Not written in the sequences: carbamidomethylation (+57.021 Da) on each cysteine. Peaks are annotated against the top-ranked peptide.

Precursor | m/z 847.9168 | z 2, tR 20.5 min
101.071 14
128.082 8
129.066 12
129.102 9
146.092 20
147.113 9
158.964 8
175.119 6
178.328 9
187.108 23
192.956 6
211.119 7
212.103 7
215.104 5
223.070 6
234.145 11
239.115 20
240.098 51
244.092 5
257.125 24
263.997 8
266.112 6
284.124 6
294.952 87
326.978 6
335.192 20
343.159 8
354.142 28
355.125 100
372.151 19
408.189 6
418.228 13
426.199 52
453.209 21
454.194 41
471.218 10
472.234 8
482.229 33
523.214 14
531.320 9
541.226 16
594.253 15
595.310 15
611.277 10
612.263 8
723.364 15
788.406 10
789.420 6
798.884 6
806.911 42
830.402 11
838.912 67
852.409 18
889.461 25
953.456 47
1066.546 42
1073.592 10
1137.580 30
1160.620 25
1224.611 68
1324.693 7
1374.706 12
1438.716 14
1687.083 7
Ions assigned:
  101.071 a1
  129.102 y1-H2O
  147.113 y1
  187.108 VS internal
  215.104 DV internal
  234.145 y2
  239.115 b2-H2O
  240.098 b2-NH3
  244.092 QD internal
  257.125 b2
  335.192 y3
  343.159 QDV internal
  354.142 b3-H2O
  355.125 b3-NH3
  372.151 b3
  418.228 y4-CH4SO
  453.209 b4-H2O
  454.194 b4-NH3
  471.218 b4
  482.229 y4
  541.226 b5-NH3
  595.310 y5
  611.277 b6-H2O
  612.263 b6-NH3
  723.364 y6
  838.912 prec-H2O²⁺
  852.409 y7
  889.461 y8-CH4SO
  953.456 y8
  1066.546 y9
  1137.580 y10
  1160.620 y11-CH4SO
  1224.611 y11
  1374.706 y13-CH4SO
  1438.716 y13
Possible sequences: {"QQDVSALTEQLM[Oxidation]TSK": "99%"}
Formula: C69H119N19O28S
Theoretical neutral mass: 1693.8193 Da
Precursor error: -0.1 ppm
Explained intensity: 68%
Cleavages seen: 13 of 14
Neutral mass: 1693.819 Da
Stretches of unproven order: none

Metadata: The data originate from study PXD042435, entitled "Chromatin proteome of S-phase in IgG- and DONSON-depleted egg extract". Material from Xenopus laevis was analysed. Sample conditions: material: egg extract replicating chromatin; fraction: band 03. Protease used: trypsin. The measurements were made on Orbitrap Fusion Lumos.